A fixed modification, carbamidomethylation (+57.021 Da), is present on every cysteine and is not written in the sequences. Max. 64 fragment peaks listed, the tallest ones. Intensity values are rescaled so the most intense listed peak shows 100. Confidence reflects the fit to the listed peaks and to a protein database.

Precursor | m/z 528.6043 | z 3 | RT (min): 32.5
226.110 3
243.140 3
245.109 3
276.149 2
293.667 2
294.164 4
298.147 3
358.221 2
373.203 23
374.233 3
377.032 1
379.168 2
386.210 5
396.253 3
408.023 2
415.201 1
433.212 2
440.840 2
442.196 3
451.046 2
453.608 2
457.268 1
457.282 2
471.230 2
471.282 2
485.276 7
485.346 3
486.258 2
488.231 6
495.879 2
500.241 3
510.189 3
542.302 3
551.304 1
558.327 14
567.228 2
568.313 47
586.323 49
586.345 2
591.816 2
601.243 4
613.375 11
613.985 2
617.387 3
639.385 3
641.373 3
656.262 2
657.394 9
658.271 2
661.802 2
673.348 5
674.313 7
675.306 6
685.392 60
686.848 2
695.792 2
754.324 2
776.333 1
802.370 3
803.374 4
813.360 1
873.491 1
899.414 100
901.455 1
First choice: RGTAVTVPQWDPEK, probability 99%
Elemental formula: C70H110N20O22
Monoisotopic mass: 1582.8104 Da
Bonds covered: 9 of 13
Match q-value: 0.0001
Peak assignments:
226.110 3 ?
243.140 3 b5++
245.109 3 ?
276.149 2 y2
293.667 2 b6++
294.164 4 ?
298.147 3 b3-NH3
358.221 2 ?
373.203 23 y3
374.233 3 ?
377.032 1 ?
379.168 2 ?
386.210 5 b4
396.253 3 ?
408.023 2 ?
415.201 1 ?
433.212 2 ?
440.840 2 ?
442.196 3 ?
451.046 2 ?
453.608 2 ?
457.268 1 ?
457.282 2 a5
471.230 2 ?
471.282 2 ?
485.276 7 b5
485.346 3 ?
486.258 2 ?
488.231 6 y4
495.879 2 ?
500.241 3 ?
510.189 3 ?
542.302 3 ?
551.304 1 ?
558.327 14 a6
567.228 2 ?
568.313 47 b6-H2O
586.323 49 b6
586.345 2 ?
591.816 2 ?
601.243 4 ?
613.375 11 ?
613.985 2 ?
617.387 3 ?
639.385 3 ?
641.373 3 ?
656.262 2 ?
657.394 9 a7
658.271 2 ?
661.802 2 ?
673.348 5 ?
674.313 7 y5
675.306 6 ?
685.392 60 b7
686.848 2 ?
695.792 2 ?
754.324 2 ?
776.333 1 ?
802.370 3 y6
803.374 4 ?
813.360 1 ?
873.491 1 ?
899.414 100 y7
901.455 1 ?

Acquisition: Proteins were cut into peptides with trypsin.